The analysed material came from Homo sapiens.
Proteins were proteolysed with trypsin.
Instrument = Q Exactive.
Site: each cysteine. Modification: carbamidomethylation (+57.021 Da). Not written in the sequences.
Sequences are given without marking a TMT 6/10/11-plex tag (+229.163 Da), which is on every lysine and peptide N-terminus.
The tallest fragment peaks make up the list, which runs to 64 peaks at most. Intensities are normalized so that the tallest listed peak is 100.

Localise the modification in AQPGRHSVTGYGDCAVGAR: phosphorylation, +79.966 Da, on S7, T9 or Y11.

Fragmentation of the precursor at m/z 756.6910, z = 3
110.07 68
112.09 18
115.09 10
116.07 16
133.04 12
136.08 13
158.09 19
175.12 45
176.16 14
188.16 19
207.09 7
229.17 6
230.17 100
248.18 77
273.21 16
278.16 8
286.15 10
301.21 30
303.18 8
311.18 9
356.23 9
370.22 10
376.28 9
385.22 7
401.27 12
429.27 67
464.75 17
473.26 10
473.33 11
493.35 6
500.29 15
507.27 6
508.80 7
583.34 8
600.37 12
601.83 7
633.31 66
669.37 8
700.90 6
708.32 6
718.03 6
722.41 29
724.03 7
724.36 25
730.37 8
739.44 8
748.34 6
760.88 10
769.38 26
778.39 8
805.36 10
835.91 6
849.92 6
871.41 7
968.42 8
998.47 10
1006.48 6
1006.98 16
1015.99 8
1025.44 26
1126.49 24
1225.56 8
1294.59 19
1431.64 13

When tested against y11 at 1126.49 and y12 at 1225.56, the placement at S7 holds and the placement at T9 does not. y10 at 1025.44, y11 at 1126.49 and y12 at 1225.56 can be explained by S7 but not by Y11. The site is S7, and the peptide is written AQPGRHS(ph)VTGYGDCAVGAR.

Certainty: 99%
Peak annotations:
- 175.12: y1
- 303.18: y3
- 633.31: y6
- 748.34: y7
- 805.36: y8
- 968.42: y9
- 1025.44: y10
- 1126.49: y11
- 1225.56: y12
- 301.21: b1
- 429.27: b2
- 583.34: b4
- 739.44: b5
- 370.22: b5++
- 158.09: y1-NH3
- 286.15: y3-NH3
- 385.22: y4-NH3
- 1294.59: y13-H3PO4
- 1431.64: y14-H3PO4
- 871.41: y17-H3PO4++
- 722.41: b5-NH3
- 473.26: b7-H3PO4++
- 601.83: b10-H3PO4++
- 769.38: b13-H3PO4++
- 273.21: a1
- 401.27: a2
- 724.03: prec-H3PO4+++
- 311.18: int PGR
- 110.07: immonium H
- 112.09: immonium R-NH3
- 133.04: immonium C(cam)
- 136.08: immonium Y
- 230.17: tag ion